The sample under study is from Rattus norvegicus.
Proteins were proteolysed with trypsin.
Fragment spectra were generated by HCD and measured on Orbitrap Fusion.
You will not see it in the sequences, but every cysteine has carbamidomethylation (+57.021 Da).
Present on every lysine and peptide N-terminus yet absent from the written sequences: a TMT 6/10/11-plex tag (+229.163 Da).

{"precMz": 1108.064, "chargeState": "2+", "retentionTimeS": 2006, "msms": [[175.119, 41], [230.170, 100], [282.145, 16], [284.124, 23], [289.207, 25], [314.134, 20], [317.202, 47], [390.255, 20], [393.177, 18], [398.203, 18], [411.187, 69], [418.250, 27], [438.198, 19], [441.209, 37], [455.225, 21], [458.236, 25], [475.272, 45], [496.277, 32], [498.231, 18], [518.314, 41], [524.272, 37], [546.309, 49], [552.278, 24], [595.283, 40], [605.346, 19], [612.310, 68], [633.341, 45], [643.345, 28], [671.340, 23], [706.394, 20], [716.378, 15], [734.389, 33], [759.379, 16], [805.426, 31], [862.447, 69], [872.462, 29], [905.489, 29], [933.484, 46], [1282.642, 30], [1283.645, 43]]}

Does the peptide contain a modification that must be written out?
The answer is no.

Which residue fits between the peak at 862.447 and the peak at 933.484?
The distance between the peaks is 71.037, which fits the residue mass of alanine (A), 71.037.

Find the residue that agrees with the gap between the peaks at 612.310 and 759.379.
That is a gap of 147.069, so it matches phenylalanine (F) (residue mass 147.068).

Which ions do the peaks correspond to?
[(175.119, "y1+"), (230.170, "tag ion"), (282.145, "int PPS"), (284.124, "int PGE"), (289.207, "a1+"), (314.134, "int PSE"), (317.202, "b1+"), (390.255, "a2+"), (411.187, "int PPSE"), (418.250, "b2+"), (438.198, "int PGPGE"), (441.209, "y4-NH3+"), (458.236, "y4+"), (475.272, "b3+"), (498.231, "y5-NH3+"), (518.314, "a4+"), (524.272, "int PPSEL"), (546.309, "b4+"), (595.283, "y6-NH3+"), (605.346, "a5+"), (612.310, "y6+"), (633.341, "b5+"), (671.340, "int PPSELF"), (706.394, "a6+"), (716.378, "b6-H2O+"), (734.389, "b6+"), (759.379, "y7+"), (805.426, "b7+"), (862.447, "b8+"), (872.462, "y8+"), (905.489, "a9+"), (933.484, "b9+"), (1282.642, "y12+"), (1283.645, "y12+ isotope")]

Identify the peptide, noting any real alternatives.
STGASTAGAPPSELFPGPGER
Probability: 0.99

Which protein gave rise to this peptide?
SRC kinase signaling inhibitor 1 (Srcin1, Q9QXY2), residues 563 to 583 (other genes whose proteins hold it: 1).

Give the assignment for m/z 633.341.
The m/z 633.341 peak is b5+, meaning the first 5 residues (STGAS), charge 1+.